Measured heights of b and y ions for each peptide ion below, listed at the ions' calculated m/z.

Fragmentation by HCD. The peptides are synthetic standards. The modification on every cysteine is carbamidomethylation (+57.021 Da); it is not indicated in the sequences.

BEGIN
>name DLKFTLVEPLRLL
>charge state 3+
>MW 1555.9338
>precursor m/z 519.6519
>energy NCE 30
"Peak m/z","height","ion"
"132.102","30","y1"
"229.118","70","b2"
"306.216","420","y5(2+)"
"401.287","50","y3"
"514.371","90","y4"
"605.329","130","b5"
"611.424","999","y5"
"664.919","30","y11(2+)"
"718.413","440","b6"
"740.466","290","y6"
"817.482","110","b7"
"839.535","70","y7"
"946.524","40","b8"
END

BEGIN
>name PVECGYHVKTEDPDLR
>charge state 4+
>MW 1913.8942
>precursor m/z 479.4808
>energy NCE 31
"Peak m/z","height","ion"
"175.119","120","y1"
"197.128","160","b2"
"250.645","310","y4(2+)"
"288.203","589","y2"
"308.158","40","y5(2+)"
"326.171","70","b3"
"391.190","10","b10(3+)"
"403.230","230","y3"
"403.879","20","y10(3+)"
"422.176","120","b7(2+)"
"471.711","40","b8(2+)"
"472.547","190","b12(3+)"
"477.241","10","y12(3+)"
"486.202","20","b4"
"487.251","50","y8(2+)"
"500.283","999","y4"
"530.584","70","y13(3+)"
"535.758","20","b9(2+)"
"536.785","20","y9(2+)"
"543.223","80","b5"
"573.598","50","y14(3+)"
"586.282","10","b10(2+)"
"605.315","100","y10(2+)"
"606.621","50","y15(3+)"
"615.310","100","y5"
"650.803","40","b11(2+)"
"708.317","70","b12(2+)"
"744.352","50","y6"
"795.372","210","y13(2+)"
"843.345","50","b7"
"845.400","100","y7"
"859.894","100","y14(2+)"
"942.414","20","b8"
"973.495","80","y8"
END

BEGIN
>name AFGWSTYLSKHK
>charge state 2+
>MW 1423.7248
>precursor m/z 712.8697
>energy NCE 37
"Peak m/z","height","ion"
"147.113","350","y1"
"219.113","779","b2"
"276.134","490","b3"
"284.172","999","y2"
"412.267","260","y3"
"462.214","100","b4"
"482.267","60","y8(2+)"
"499.299","490","y4"
"549.246","60","b5"
"575.306","70","y9(2+)"
"603.817","60","y10(2+)"
"612.383","340","y5"
"650.293","20","b6"
"677.351","50","y11(2+)"
"775.446","310","y6"
"876.494","330","y7"
"963.526","789","y8"
"1149.605","80","y9"
"1206.627","270","y10"
"1353.695","20","y11"
END

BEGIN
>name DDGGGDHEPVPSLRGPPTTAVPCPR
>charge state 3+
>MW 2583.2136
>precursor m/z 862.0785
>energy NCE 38
"Peak m/z","height","ion"
"175.119","150","y1"
"231.061","40","b2"
"272.172","60","y2"
"288.083","20","b3"
"402.126","20","b5"
"432.202","90","y3"
"517.153","30","b6"
"529.255","140","y4"
"548.284","50","y10(2+)"
"628.324","40","y5"
"654.211","220","b7"
"699.361","20","y6"
"711.388","20","y13(2+)"
"754.904","20","y14(2+)"
"783.254","150","b8"
"800.408","50","y7"
"803.430","300","y15(2+)"
"852.964","30","y16(2+)"
"880.307","20","b9"
"901.491","999","y17(2+)"
"966.012","150","y18(2+)"
"979.375","30","b10"
"998.509","80","y9"
"1034.542","50","y19(2+)"
"1095.562","90","y10"
"1152.583","130","y11"
END

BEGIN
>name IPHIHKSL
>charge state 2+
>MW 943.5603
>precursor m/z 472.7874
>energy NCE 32
"Peak m/z","height","ion"
"110.071","160","Imm-H"
"132.102","90","y1"
"211.144","100","b2"
"219.134","230","y2"
"347.229","190","y3"
"348.203","140","b3"
"363.724","60","b6(2+)"
"367.719","569","y6(2+)"
"407.240","190","b7(2+)"
"416.245","999","y7(2+)"
"461.287","30","b4"
"484.288","320","y4"
"597.372","230","y5"
"726.441","40","b6"
"734.431","240","y6"
"813.473","20","b7"
"831.484","210","y7"
END

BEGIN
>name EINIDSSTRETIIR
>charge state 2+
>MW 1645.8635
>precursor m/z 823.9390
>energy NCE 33
"Peak m/z","height","ion"
"175.119","400","y1"
"243.134","70","b2"
"288.203","40","y2"
"357.177","160","b3"
"401.287","20","y3"
"470.261","20","b4"
"488.283","20","y8(2+)"
"502.335","110","y4"
"531.799","999","y9(2+)"
"589.312","50","y10(2+)"
"631.377","70","y5"
"645.854","40","y11(2+)"
"702.876","70","y12(2+)"
"759.418","200","y13(2+)"
"1016.501","20","b9"
"1062.590","20","y9"
"1145.543","60","b10"
"1177.617","20","y10"
"1246.591","30","b11"
"1359.675","60","b12"
"1472.759","100","b13"
END

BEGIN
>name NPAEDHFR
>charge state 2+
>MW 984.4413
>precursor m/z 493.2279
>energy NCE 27
"Peak m/z","height","ion"
"175.119","70","y1"
"212.103","310","b2"
"283.140","130","b3"
"322.187","110","y2"
"352.162","30","y5(2+)"
"387.680","110","y6(2+)"
"412.183","60","b4"
"436.206","999","y7(2+)"
"459.246","330","y3"
"527.210","20","b5"
"574.273","380","y4"
"664.269","20","b6"
"703.316","569","y5"
"774.353","380","y6"
"811.337","10","b7"
"871.406","40","y7"
END

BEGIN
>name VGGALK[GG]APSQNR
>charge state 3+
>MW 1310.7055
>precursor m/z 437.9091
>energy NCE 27
"Peak m/z","height","ion"
"157.097","120","b2"
"175.119","20","y1"
"214.119","60","b3"
"285.156","70","b4"
"289.162","30","y2"
"301.156","280","y5(2+)"
"320.692","10","b6(2+)"
"336.675","20","y6(2+)"
"398.240","50","b5"
"417.220","60","y3"
"457.744","130","y7(2+)"
"504.252","180","y4"
"514.286","120","y8(2+)"
"549.804","110","y9(2+)"
"578.315","60","y10(2+)"
"601.305","999","y5"
"606.826","140","y11(2+)"
"640.378","40","b6"
"672.342","440","y6"
"711.415","30","b7"
"914.480","80","y7"
END

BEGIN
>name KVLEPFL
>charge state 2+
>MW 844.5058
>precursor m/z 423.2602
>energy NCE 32
"Peak m/z","height","ion"
"132.102","999","y1"
"228.171","50","b2"
"279.170","230","y2"
"341.255","120","b3"
"376.223","170","y3"
"470.297","889","b4"
"567.350","539","b5"
"714.419","280","b6"
END

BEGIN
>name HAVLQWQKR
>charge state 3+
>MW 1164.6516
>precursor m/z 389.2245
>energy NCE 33
"Peak m/z","height","ion"
"175.119","799","y1"
"209.103","999","b2"
"303.214","380","y2"
"308.172","969","b3"
"309.180","170","y4(2+)"
"373.209","20","y5(2+)"
"421.256","569","b4"
"429.751","70","y6(2+)"
"431.272","729","y3"
"479.285","30","y7(2+)"
"514.804","40","y8(2+)"
"549.314","220","b5"
"617.352","849","y4"
"735.394","10","b6"
"745.410","270","y5"
"858.494","200","y6"
END

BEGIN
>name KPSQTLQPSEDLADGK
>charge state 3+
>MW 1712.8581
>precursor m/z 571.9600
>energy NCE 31
"Peak m/z","height","ion"
"147.113","120","y1"
"157.097","60","b3(2+)"
"204.134","180","y2"
"226.155","70","b2"
"271.650","40","b5(2+)"
"313.187","20","b3"
"319.161","70","y3"
"328.192","50","b6(2+)"
"390.198","140","y4"
"392.222","20","b7(2+)"
"440.748","10","b8(2+)"
"441.246","60","b4"
"466.222","539","y9(2+)"
"503.282","130","y5"
"542.293","529","b5"
"618.309","180","y6"
"655.377","649","b6"
"747.352","170","y7"
"783.436","390","b7"
"834.384","260","y8"
"931.437","999","y9"
END

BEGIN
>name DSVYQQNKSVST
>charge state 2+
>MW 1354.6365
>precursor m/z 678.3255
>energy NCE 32
"Peak m/z","height","ion"
"120.066","417","y1"
"203.066","354","b2"
"207.098","999","y2"
"302.135","455","b3"
"446.230","25","y8(2+)"
"465.198","202","b4"
"482.230","101","b8(2+)"
"521.293","114","y5"
"525.746","51","b9(2+)"
"527.762","38","y9(2+)"
"593.257","101","b5"
"618.796","25","b11(2+)"
"620.812","25","y11(2+)"
"635.336","190","y6"
"721.315","76","b6"
"763.394","202","y7"
"835.358","63","b7"
"891.453","152","y8"
"963.453","38","b8"
"1050.485","316","b9"
"1054.516","202","y9"
"1149.553","139","b10"
END

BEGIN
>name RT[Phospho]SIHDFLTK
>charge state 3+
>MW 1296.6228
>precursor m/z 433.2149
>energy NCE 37
"Peak m/z","height","ion"
"147.113","400","y1"
"248.160","330","y2"
"338.152","260","b5(2+)"
"361.245","80","y3"
"380.703","100","y6(2+)"
"395.666","999","b6(2+)"
"425.154","20","b3"
"469.200","100","b7(2+)"
"508.313","90","y4"
"538.238","150","b4"
"623.340","150","y5"
"760.399","50","y6"
"790.324","70","b6"
"937.393","10","b7"
END

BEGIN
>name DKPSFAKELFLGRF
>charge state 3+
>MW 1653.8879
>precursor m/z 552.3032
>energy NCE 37
"Peak m/z","height","ion"
"166.086","20","y1"
"244.129","220","b2"
"322.187","30","y2"
"341.182","20","b3"
"379.209","440","y3"
"452.232","20","b8(2+)"
"492.293","789","y4"
"505.295","150","y8(2+)"
"540.814","120","y9(2+)"
"614.348","190","y10(2+)"
"639.361","999","y5"
"646.320","30","b6"
"657.864","380","y11(2+)"
"706.390","759","y12(2+)"
"745.412","40","b13(2+)"
"752.445","759","y6"
"774.414","50","b7"
"881.488","929","y7"
"903.457","30","b8"
"1009.583","420","y8"
"1016.541","10","b9"
"1080.620","340","y9"
"1227.688","110","y10"
"1314.720","130","y11"
END